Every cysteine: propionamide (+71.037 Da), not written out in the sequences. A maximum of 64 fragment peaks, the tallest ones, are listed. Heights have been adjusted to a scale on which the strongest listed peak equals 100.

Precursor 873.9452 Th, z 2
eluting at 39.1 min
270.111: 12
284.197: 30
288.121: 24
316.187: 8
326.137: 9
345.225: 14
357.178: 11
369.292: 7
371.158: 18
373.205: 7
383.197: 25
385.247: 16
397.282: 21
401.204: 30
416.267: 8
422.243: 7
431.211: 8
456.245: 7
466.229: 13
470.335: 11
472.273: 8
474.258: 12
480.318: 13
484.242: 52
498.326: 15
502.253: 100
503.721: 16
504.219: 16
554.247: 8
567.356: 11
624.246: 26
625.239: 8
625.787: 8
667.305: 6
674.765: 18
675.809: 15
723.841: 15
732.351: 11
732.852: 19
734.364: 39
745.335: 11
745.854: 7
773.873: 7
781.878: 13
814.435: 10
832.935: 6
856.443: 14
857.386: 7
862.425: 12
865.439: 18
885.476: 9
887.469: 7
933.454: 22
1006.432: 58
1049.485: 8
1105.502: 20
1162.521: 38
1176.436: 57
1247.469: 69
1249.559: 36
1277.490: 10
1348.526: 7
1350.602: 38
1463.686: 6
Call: IAVLTSGGDAQGM[+15.9949]NAAVR
P(correct): 0.99
Explained intensity: 39%
Organism: Homo sapiens
Neutral mass: 1745.876 Da
Cleavage: one end was not made by the enzyme
Order taken from the database: I1-A2, G8-D9, G12-N14, A16-R18
Assigned peaks: 284.197 b3, 345.225 y3, 385.247 int(AVLT), 397.282 b4, 416.267 y4, 470.335 a5, 480.318 b5-H2O, 498.326 b5, 567.356 b6-H2O, 667.305 y14-NH3^2, 675.809 y14^2, 723.841 y15-NH3^2, 732.351 y15^2, 732.852 y15^2 13C, 734.364 y7, 781.878 y16^2, 814.435 b9, 862.425 y8, 865.439 precursor-NH3^2, 885.476 b10, 933.454 y9, 1105.502 y11, 1162.521 y12, 1249.559 y13, 1350.602 y14, 1463.686 y15

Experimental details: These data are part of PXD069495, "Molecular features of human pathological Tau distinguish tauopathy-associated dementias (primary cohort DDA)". The biological source of the sample is Homo sapiens. Protease used: trypsin. Note that the instrument was timsTOF Pro.